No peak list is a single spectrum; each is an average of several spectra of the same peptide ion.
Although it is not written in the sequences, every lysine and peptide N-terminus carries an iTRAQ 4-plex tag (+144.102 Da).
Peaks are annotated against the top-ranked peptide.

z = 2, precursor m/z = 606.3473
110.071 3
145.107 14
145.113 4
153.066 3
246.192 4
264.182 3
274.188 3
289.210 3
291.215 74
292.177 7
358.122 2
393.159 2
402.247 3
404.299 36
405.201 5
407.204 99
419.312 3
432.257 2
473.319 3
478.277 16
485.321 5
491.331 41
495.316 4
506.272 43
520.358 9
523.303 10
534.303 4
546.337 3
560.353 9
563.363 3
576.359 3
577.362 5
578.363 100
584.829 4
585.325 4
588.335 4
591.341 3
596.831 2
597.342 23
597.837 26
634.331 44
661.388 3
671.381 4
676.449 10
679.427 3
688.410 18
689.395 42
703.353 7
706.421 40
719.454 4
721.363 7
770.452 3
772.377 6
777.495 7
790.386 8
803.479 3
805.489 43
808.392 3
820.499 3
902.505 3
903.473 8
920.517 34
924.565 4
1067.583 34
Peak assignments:
y1	291.215
y2	404.299
y3	491.331
y4	578.363
y5	706.421
y6	805.489
y7	920.517
b1	292.177
b2	407.204
b3	506.272
b4	634.331
b5	721.363
b6	808.392
y1-NH3	274.188
y3-H2O	473.319
y4-H2O	560.353
y5-H2O	688.410
y5-NH3	689.395
y7-H2O	902.505
b5-H2O	703.353
b6-H2O	790.386
b7-H2O	903.473
a1	264.182
a3	478.277
p-H2O 2+	597.342
p-NH3 2+	597.837
intact tag	145.107
Putative IDs:
#1 FDVQSSLK - 99%
Modifications: only the fixed ones
Chemical formula: C49[13C]6H90N12[15N]2O16
Theoretical neutral mass: 1210.6801 Da
Stretches of unproven order: none

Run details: Sampled organism(s): Plasmodium falciparum. Peptides were fragmented with HCD.